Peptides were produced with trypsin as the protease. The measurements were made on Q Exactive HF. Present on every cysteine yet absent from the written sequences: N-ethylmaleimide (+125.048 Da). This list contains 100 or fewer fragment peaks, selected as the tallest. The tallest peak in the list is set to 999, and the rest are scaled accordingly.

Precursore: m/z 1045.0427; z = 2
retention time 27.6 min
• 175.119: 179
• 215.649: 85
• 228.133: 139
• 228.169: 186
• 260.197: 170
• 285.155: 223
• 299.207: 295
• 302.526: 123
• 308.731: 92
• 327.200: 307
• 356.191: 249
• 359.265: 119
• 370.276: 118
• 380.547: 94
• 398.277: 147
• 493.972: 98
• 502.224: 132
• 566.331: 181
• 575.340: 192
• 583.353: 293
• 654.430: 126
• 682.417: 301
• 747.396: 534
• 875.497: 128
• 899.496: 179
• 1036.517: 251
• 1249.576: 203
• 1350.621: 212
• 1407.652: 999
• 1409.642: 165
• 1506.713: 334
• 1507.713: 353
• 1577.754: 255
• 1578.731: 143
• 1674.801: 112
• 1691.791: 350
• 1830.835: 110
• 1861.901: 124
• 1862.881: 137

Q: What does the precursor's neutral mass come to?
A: That works out to 2088.071 Da: (m/z − 1.00728) × 2.

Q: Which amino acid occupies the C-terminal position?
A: Lysine, i.e. K.

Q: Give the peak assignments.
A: 260.197 y2 +IK, 359.265 y3 +V, 575.340 y5 +SE, 1249.576 y11, 1350.621 y12 +T, 1407.652 y13 +G, 1506.713 y14 +V, 1577.754 y15 +A, 1691.791 y16 +N, 1861.901 y18 +AV, 228.169 b2 +VK, 299.207 b3 +A, 398.277 b4 +V, 583.353 b6 +NA, 682.417 b7 +V, 1674.801 y16-NH3, 566.331 b6-NH3, 370.276 a4, 654.430 a7, 1036.517 precursor-NH3++, 228.133 internal AVG, 285.155 internal AVN, 356.191 internal AVNA, 1507.713 y14 M+1

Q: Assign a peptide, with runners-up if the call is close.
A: VKAVNAVGTSENSQESEVIK (confident, 99%)